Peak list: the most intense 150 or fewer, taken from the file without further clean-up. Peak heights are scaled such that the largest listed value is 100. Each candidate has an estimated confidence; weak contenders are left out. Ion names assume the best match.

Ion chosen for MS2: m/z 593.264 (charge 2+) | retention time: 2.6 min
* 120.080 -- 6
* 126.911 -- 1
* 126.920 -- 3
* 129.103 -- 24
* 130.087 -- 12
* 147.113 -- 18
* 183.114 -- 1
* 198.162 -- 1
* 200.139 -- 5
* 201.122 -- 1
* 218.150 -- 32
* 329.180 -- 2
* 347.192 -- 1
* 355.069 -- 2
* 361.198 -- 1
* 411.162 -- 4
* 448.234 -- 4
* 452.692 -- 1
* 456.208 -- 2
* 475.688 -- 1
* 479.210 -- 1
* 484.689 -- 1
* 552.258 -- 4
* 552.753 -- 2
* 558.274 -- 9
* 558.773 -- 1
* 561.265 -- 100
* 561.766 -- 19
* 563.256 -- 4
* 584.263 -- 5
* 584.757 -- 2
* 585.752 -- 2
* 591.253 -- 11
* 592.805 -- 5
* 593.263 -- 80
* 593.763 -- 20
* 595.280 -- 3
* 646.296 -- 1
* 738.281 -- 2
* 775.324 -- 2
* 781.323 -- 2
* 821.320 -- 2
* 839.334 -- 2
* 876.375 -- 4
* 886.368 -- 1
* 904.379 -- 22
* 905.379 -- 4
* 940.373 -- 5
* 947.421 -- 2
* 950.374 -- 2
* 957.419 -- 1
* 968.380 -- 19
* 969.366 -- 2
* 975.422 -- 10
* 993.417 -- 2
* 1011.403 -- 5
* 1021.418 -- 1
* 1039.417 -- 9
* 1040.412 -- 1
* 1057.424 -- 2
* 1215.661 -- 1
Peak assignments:
120.080	immonium F
129.103	y1-H2O
130.087	y1-NH3
147.113	y1
200.139	y2-H2O
201.122	y2-NH3
218.150	y2
329.180	y3-H2O
347.192	y3
361.198	b3
411.162	b7-H2O 2+
448.234	y4
475.688	b8-H2O 2+
484.689	b8 2+
561.265	precursor-CH4SO 2+
561.766	precursor-CH4SO 2+ 13C
563.256	a5
584.263	precursor-H2O 2+
584.757	precursor-NH3 2+
591.253	b5
593.263	precursor 2+
593.763	precursor 2+ 13C
595.280	y5
738.281	b6
821.320	b7-H2O
839.334	b7
904.379	b8-CH4SO
905.379	b8-CH4SO 13C
950.374	b8-H2O
968.380	b8
975.422	b9-CH4SO
1021.418	b9-H2O
1039.417	b9
1040.412	b9 13C
Call: FGRDDM(ox)TEAK (very high)
Explained intensity: 87% | Backbone bonds with an ion: 6 of 9 | Order not fixed by the main ion series: F1-R3

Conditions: Digestion: trypsin. Ion dissociation was performed by HCD.